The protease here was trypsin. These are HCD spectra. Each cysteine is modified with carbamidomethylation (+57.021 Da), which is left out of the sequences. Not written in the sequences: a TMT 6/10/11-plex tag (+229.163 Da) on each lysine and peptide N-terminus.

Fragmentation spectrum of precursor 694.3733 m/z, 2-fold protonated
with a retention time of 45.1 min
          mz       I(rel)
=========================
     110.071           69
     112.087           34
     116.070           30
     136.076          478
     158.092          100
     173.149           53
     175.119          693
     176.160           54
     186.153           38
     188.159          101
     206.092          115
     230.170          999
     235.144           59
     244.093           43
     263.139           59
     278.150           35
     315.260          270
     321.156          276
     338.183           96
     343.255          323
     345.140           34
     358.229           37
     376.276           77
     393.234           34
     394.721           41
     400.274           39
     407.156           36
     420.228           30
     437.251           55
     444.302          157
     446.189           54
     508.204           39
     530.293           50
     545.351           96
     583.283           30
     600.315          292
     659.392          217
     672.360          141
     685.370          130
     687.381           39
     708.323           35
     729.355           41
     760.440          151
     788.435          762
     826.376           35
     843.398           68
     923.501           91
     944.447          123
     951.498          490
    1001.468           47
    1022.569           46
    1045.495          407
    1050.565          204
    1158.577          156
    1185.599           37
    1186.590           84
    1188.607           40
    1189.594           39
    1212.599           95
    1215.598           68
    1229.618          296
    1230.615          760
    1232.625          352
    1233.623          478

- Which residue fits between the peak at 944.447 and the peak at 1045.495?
  Here the gap is 101.048, a match for threonine (T) with its residue mass of 101.048.

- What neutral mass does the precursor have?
  Computed: 1386.732 Da. Method: (m/z − 1.00728) × 2.

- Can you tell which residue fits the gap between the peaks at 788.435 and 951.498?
  Spacing 163.063 -> tyrosine (Y), residue mass 163.063.

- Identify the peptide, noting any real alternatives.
  LTTNEYVYR
ID confidence: 99%

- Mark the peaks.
  y1 = 175.119 | y2 = 338.183 | y3 = 437.251 | y4 = 600.315 | y5 = 729.355 | y6 = 843.398 | y7 = 944.447 | y8 = 1045.495 | b1 = 343.255 | b2 = 444.302 | b3 = 545.351 | b4 = 659.392 | b5 = 788.435 | b6 = 951.498 | b7 = 1050.565 | y1-NH3 = 158.092 | y2-NH3 = 321.156 | y3-NH3 = 420.228 | y4-NH3 = 583.283 | y6-NH3 = 826.376 | a1 = 315.260 | a5 = 760.440 | a6 = 923.501 | a7 = 1022.569 | precursor-H2O(2+) = 685.370 | internal YV-CO = 235.144 | internal NE = 244.093 | internal YV = 263.139 | internal TNE = 345.140 | internal NEY = 407.156 | internal TTNE = 446.189 | internal TNEY = 508.204 | Imm-R-NH3 = 112.087 | Imm-Y = 136.076 | tag ion = 230.170

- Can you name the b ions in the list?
  b1, b2, b3, b4, b5, b6 and b7.

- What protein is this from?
  Glucosidase 2 subunit beta (PRKCSH, P14314, Homo sapiens), residues 418 to 426 (other genes whose proteins hold it: 1).

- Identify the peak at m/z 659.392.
  m/z 659.392, ion b4, the first 4 residues (LTTN), charge 1+.

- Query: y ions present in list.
  y1, y2, y3, y4, y5, y6, y7 and y8.